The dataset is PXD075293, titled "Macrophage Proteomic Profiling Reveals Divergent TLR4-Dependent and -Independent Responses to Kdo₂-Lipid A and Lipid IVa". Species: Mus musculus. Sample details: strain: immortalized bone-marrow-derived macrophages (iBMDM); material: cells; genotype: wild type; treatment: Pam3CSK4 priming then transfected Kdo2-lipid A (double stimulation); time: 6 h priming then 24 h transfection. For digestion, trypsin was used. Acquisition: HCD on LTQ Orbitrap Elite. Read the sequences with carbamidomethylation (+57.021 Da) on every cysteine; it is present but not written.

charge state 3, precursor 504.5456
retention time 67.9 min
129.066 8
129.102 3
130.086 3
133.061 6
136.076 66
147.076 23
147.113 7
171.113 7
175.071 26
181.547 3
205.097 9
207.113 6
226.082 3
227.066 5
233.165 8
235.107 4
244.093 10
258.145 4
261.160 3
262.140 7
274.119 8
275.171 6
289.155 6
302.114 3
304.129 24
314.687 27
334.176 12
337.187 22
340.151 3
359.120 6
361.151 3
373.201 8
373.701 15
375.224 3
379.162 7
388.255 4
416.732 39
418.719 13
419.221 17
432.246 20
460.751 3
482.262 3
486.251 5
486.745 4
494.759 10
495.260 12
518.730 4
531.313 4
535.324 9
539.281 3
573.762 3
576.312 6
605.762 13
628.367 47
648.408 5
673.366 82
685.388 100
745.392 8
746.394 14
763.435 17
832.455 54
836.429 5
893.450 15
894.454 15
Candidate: DWSSHYAM(ox)DLDR
Match probability: 60%
Identified fragments:
136.076,immonium Y
274.119,a2
302.114,b2
361.151,a3
518.730,y8++
573.762,y10-CH4SO++
605.762,y10++
Further peaks fit a co-eluting peptide: IGYPAPNFK (2+, m/z 503.77): y1 147.113, b2 171.113, b3 334.176, y5 576.312, y6 673.366, y7 836.429, y8 893.450